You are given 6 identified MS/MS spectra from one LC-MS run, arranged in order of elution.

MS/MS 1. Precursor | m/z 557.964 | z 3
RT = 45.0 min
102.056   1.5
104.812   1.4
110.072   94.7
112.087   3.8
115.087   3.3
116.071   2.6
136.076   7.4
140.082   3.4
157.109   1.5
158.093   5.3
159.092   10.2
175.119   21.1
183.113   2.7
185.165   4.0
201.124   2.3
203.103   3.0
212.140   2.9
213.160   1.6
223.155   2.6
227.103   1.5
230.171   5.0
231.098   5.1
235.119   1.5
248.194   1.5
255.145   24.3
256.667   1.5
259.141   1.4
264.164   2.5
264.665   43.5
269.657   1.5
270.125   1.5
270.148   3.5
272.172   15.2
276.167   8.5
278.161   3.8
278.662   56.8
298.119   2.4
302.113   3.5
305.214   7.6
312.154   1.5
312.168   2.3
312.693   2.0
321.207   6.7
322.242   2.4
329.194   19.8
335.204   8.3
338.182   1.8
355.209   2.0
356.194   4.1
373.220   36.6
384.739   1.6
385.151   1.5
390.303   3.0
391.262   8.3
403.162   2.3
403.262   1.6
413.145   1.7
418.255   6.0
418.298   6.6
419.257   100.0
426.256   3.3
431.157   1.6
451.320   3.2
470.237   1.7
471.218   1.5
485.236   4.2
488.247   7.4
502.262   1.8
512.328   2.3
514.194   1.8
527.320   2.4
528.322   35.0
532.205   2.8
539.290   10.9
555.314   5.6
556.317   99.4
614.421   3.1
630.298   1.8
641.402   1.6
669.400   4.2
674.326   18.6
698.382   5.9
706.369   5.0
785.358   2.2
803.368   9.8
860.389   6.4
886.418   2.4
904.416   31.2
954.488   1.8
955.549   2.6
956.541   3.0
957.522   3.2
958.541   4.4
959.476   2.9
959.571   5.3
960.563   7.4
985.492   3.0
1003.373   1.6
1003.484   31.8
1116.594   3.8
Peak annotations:
* 175.119 = y1
* 272.172 = y2
* 373.220 = y3
* 488.247 = y4
* 674.326 = y5
* 803.368 = y6
* 904.416 = y7
* 1003.484 = y8
* 419.257 = b1
* 556.317 = b2
* 278.662 = b2++
* 669.400 = b3
* 335.204 = b3++
* 384.739 = b4++
* 157.109 = y1-H2O
* 158.093 = y1-NH3
* 255.145 = y2-NH3
* 355.209 = y3-H2O
* 356.194 = y3-NH3
* 470.237 = y4-H2O
* 471.218 = y4-NH3
* 785.358 = y6-H2O
* 539.290 = b2-NH3
* 269.657 = b2-H2O++
* 270.148 = b2-NH3++
* 426.256 = b5-H2O++
* 391.262 = a1
* 528.322 = a2
* 641.402 = a3
* 183.113 = int. VT-H2O
* 185.165 = int. IV-CO
* 201.124 = int. VT
* 203.103 = int. TE-CO
* 213.160 = int. IV
* 231.098 = int. TE
* 302.113 = int. WD
* 385.151 = int. WDT-H2O
* 403.162 = int. WDT
* 413.145 = int. EWD-H2O
* 431.157 = int. EWD
* 532.205 = int. TEWD
* 102.056 = immonium E
* 110.072 = immonium H
* 112.087 = immonium R-NH3
* 159.092 = immonium W
* 305.214 = tag ion
Matches:
1. (tmtpro)-NHIVTEWDTPR | confident
Order not shown by the fragments: none

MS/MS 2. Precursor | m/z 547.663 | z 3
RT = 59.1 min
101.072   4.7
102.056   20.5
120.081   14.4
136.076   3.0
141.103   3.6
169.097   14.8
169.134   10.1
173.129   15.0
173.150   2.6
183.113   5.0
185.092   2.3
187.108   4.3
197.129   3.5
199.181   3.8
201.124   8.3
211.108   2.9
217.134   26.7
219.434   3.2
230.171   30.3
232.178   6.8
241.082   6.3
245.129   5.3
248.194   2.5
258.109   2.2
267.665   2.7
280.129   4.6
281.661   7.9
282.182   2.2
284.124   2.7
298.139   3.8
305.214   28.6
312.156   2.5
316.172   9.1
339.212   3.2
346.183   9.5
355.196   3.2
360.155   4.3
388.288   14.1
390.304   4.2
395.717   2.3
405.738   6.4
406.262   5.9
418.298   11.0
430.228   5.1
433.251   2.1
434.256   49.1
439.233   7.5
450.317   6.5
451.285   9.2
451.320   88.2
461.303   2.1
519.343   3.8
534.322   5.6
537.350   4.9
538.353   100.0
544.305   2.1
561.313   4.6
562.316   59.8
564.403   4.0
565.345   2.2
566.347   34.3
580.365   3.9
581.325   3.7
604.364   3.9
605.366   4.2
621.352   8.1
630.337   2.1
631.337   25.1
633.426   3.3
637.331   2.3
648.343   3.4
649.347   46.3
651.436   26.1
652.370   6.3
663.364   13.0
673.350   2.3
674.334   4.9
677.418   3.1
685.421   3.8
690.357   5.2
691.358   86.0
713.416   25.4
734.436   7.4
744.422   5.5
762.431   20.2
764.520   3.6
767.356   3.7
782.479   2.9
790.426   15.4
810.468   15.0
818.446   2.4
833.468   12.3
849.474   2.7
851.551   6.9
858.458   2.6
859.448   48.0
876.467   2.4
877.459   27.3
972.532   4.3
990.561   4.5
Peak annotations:
* 451.320 = y1
* 538.353 = y2
* 651.436 = y3
* 764.520 = y4
* 851.551 = y5
* 604.364 = y8++
* 434.256 = b1
* 562.316 = b2
* 691.358 = b3
* 790.426 = b4
* 877.459 = b5
* 633.426 = y3-H2O
* 544.305 = b2-H2O
* 673.350 = b3-H2O
* 674.334 = b3-NH3
* 859.448 = b5-H2O
* 972.532 = b6-H2O
* 406.262 = a1
* 534.322 = a2
* 663.364 = a3
* 169.097 = int. VS-H2O
* 173.129 = int. SL-CO
* 183.113 = int. SL-H2O
* 187.108 = int. VS
* 201.124 = int. SL
* 258.109 = int. QE
* 101.072 = immonium Q
* 102.056 = immonium E
* 305.214 = tag ion
Matches:
1. (tmtpro)-EQEVSLLSK(tmtpro) | confident
Order not shown by the fragments: none
Another precursor seems to contribute: (tmtpro)-EQSLAPFDK(tmtpro) (3+, m/z 548.32): y2 566.347, b3 649.347, y3 713.416, b4 762.431, y4 810.468, b5 833.468

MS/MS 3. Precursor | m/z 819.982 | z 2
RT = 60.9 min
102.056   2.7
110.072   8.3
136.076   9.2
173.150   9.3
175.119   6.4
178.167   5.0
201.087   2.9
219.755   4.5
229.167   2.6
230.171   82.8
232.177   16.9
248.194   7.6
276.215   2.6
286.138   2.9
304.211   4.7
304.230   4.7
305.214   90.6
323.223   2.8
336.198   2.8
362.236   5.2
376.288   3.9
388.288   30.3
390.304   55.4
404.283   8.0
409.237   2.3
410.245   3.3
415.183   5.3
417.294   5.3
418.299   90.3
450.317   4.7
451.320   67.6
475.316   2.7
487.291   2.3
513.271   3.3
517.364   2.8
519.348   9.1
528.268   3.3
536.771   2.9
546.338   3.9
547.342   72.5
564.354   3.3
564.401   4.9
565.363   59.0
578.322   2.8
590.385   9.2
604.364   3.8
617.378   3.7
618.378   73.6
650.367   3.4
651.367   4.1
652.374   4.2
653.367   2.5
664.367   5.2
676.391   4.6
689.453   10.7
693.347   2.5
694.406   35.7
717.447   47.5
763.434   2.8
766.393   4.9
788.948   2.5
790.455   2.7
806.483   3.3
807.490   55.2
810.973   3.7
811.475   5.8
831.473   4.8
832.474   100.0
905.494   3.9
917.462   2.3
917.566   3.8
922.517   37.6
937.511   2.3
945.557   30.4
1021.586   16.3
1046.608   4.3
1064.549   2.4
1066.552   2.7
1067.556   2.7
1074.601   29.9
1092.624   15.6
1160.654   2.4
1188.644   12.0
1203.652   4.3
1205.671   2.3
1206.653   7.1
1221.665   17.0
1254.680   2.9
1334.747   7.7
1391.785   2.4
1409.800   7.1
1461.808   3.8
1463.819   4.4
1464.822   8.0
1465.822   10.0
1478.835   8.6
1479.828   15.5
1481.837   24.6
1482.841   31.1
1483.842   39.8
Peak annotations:
* 451.320 = y1
* 565.363 = y2
* 694.406 = y3
* 807.490 = y4
* 922.517 = y5
* 1021.586 = y6
* 1092.624 = y7
* 1221.665 = y8
* 418.299 = b1
* 547.342 = b2
* 618.378 = b3
* 717.447 = b4
* 832.474 = b5
* 945.557 = b6
* 1074.601 = b7
* 1188.644 = b8
* 676.391 = y3-H2O
* 905.494 = y5-NH3
* 1203.652 = y8-H2O
* 390.304 = a1
* 519.348 = a2
* 590.385 = a3
* 689.453 = a4
* 917.566 = a6
* 1046.608 = a7
* 1160.654 = a8
* 810.973 = parent-H2O++
* 811.475 = parent-NH3++
* 201.087 = int. EA
* 286.138 = int. AVD
* 415.183 = int. EAVD
* 102.056 = immonium E
* 305.214 = tag ion
Matches:
1. (tmtpro)-IEAVDLENK(tmtpro) | confident
Order not shown by the fragments: none

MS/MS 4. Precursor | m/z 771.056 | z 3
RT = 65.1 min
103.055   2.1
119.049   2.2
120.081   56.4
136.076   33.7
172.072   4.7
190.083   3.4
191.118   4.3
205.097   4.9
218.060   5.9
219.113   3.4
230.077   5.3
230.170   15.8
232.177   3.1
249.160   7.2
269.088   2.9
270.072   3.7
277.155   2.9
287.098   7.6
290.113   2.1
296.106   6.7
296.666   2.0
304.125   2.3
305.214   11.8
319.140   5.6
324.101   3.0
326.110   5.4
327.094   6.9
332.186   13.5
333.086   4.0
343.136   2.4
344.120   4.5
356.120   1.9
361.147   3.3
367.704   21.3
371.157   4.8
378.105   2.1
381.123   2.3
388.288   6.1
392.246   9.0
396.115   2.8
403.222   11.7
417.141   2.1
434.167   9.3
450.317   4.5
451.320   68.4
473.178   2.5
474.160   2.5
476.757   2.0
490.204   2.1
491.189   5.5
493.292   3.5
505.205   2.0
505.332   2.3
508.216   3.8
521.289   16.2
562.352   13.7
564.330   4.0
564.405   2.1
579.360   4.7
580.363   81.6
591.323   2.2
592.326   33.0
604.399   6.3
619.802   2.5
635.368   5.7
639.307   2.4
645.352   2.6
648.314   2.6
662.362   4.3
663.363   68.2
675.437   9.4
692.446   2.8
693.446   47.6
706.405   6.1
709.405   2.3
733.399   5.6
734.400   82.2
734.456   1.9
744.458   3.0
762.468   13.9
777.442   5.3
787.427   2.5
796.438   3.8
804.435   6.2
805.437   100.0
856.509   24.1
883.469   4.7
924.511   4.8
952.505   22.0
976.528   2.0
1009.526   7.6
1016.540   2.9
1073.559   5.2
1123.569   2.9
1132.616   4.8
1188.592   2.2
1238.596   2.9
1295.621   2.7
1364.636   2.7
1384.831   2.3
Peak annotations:
* 451.320 = y1
* 580.363 = y2
* 693.446 = y3
* 856.509 = y4
* 1016.540 = y5
* 1073.559 = y6
* 1188.592 = y7
* 392.246 = b1
* 521.289 = b2
* 592.326 = b3
* 663.363 = b4
* 734.400 = b5
* 805.437 = b6
* 952.505 = b7
* 1009.526 = b8
* 1123.569 = b9
* 1238.596 = b10
* 1295.621 = b11
* 562.352 = y2-H2O
* 675.437 = y3-H2O
* 645.352 = b4-H2O
* 787.427 = b6-H2O
* 493.292 = a2
* 564.330 = a3
* 635.368 = a4
* 706.405 = a5
* 777.442 = a6
* 924.511 = a7
* 172.072 = int. GN
* 191.118 = int. AF-CO
* 205.097 = int. FG
* 218.060 = int. GC(cam)
* 219.113 = int. AF
* 230.077 = int. ND
* 249.160 = int. YL-CO
* 277.155 = int. YL
* 287.098 = int. GND
* 296.106 = int. C(cam)Y-CO
* 319.140 = int. FGN
* 324.101 = int. C(cam)Y
* 333.086 = int. DGC(cam)
* 344.120 = int. GNDG
* 381.123 = int. GC(cam)Y
* 434.167 = int. FGND
* 120.081 = immonium F
* 136.076 = immonium Y
* 305.214 = tag ion
Matches:
1. (tmtpro)-SEAAAAFGNDGC(cam)YLEK(tmtpro) | confident
Order not shown by the fragments: none

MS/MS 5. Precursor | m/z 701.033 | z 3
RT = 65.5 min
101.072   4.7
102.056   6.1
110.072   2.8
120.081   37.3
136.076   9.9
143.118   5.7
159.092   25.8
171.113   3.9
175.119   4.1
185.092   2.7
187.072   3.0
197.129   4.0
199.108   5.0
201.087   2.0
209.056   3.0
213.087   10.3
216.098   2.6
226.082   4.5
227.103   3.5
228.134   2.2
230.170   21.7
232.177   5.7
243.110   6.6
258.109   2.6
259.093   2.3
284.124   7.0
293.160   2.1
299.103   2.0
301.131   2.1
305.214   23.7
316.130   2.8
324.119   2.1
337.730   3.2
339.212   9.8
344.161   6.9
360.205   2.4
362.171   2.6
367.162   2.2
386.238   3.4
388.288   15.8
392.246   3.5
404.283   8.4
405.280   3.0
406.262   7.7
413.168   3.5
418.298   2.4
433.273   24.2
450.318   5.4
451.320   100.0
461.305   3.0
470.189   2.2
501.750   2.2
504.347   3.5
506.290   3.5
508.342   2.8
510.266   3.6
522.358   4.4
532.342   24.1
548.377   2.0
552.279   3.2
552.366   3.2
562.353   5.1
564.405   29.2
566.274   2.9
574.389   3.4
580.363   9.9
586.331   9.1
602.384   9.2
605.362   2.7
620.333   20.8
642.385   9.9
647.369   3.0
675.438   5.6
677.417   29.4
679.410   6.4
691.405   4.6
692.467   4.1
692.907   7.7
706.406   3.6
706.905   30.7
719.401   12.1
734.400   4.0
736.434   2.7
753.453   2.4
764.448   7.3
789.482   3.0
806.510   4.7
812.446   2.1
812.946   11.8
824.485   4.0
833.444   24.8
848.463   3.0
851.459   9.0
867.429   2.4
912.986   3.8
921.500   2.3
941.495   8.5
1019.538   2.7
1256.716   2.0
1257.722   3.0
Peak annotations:
* 451.320 = y1
* 580.363 = y2
* 677.417 = y3
* 339.212 = y3++
* 824.485 = y4
* 392.246 = b1
* 506.290 = b3
* 620.333 = b4
* 719.401 = b5
* 833.444 = b6
* 562.353 = y2-H2O
* 691.405 = a5
* 102.056 = immonium E
* 120.081 = immonium F
* 159.092 = immonium W
* 305.214 = tag ion
Matches:
1. (tmtpro)-SGGNVNWEEFPEK(tmtpro) | confident
Order not shown by the fragments: W7-E9

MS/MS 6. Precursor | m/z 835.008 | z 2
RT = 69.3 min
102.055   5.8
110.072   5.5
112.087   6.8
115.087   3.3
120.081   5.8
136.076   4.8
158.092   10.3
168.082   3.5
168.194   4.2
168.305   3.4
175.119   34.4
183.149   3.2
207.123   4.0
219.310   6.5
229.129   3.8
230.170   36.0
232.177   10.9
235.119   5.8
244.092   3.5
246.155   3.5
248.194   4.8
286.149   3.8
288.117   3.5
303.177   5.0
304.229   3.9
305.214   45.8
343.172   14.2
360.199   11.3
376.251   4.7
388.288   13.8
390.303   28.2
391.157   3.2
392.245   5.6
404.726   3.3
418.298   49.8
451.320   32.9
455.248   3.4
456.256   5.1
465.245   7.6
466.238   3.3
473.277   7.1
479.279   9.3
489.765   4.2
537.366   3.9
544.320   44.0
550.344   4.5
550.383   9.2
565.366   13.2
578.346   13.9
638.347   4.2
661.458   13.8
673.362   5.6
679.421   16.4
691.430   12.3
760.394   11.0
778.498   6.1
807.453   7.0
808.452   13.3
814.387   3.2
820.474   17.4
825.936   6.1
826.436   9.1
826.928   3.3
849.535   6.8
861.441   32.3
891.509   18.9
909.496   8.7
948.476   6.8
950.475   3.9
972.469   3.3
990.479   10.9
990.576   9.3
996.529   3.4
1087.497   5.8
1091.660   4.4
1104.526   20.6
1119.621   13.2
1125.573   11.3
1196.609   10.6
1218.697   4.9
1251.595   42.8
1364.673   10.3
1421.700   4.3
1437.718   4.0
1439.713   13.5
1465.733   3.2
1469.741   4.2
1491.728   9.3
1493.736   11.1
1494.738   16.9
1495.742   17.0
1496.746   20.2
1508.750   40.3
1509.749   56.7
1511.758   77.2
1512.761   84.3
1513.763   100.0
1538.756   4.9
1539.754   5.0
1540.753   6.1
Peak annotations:
* 451.320 = y1
* 550.383 = y2
* 778.498 = y4
* 849.535 = y5
* 1091.660 = y7
* 392.245 = b1
* 479.279 = b2
* 578.346 = b3
* 691.430 = b4
* 820.474 = b5
* 891.509 = b6
* 990.576 = b7
* 1119.621 = b8
* 1218.697 = b9
* 102.055 = immonium E
* 305.214 = tag ion
Matches:
1. (tmtpro)-SSVLEAVEVK(tmtpro) | fairly confident
Order not shown by the fragments: none
Another precursor seems to contribute: (tmtpro)-LFNETSEALGGAR (2+, m/z 834.95): y1 175.119, y2 246.155, y3 303.177, y4 360.199, y6 544.320, b2 565.366, y7 673.362, y8 760.394, b4 808.452, y9 861.441, b5 909.496, y10 990.479, b6 996.529, y11 1104.526, b7 1125.573, b8 1196.609, y12 1251.595

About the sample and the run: Sample: Arabidopsis thaliana. Nine-day-old seedlings were lysed in SDT buffer, digested with trypsin by FASP, and 100 µg peptides per sample were TMT-labelled. The pooled peptides were fractionated and analysed by LC-MS/MS on a Q Exactive HF. Sample details: material: seedlings; medium: MS solid medium. Enzyme used for proteolysis: trypsin. The measurements used Q Exactive HF as the mass spectrometer and HCD for fragmentation.